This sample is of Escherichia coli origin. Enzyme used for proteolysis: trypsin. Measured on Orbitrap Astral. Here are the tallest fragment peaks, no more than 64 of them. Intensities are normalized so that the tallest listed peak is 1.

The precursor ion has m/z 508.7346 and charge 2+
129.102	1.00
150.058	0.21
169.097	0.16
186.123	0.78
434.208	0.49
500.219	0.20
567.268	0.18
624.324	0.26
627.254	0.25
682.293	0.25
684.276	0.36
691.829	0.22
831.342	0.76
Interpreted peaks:
y1	150.06
b2-NH3	169.10
b2	186.12
b8(2+)	434.21
precursor-NH3(2+)	500.22
b6	624.32
y5	627.25
y6	684.28
y7	831.34
Hits:
  GKFGPHQDM | 0.99
Mods: none | Elemental formula: C44H65N13O13S | Calculated monoisotopic mass: 1015.4546 Da | Precursor mass error: +0.1 ppm | From protein: Periplasmic chaperone Spy (spy, Q8XDZ4) | Residues: 42-50 | Protein's organism: Escherichia coli | Order not fixed by the main ion series: G1-K2, P5-H6, Q7-D8